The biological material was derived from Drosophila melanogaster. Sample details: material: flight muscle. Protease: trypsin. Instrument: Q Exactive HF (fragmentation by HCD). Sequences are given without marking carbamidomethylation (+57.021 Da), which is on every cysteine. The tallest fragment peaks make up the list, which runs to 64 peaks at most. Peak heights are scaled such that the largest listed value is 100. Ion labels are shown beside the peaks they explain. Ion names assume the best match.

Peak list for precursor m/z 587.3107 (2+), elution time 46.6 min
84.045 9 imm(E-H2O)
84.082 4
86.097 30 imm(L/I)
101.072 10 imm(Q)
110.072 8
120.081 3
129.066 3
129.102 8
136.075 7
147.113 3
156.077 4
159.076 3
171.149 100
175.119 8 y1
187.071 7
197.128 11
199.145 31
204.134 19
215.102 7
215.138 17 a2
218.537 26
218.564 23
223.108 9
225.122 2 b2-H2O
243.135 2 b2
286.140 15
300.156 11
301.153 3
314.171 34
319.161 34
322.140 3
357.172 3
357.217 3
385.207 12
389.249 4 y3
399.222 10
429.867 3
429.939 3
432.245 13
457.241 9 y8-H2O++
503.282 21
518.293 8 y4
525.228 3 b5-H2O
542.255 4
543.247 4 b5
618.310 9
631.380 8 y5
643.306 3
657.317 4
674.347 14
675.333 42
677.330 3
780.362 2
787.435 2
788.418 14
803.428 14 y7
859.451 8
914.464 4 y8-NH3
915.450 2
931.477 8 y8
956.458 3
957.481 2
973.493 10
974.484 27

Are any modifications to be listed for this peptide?
None.

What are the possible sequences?
EIQGDLEITR
Reliability: very high

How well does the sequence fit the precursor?
Against the calculated m/z of 587.3091, the error is +2.7 ppm.

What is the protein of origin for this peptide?
Titin (sls, Q9I7U4), residues 4354 to 4363 (shared; other genes: 1).

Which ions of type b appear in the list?
b2 and b5.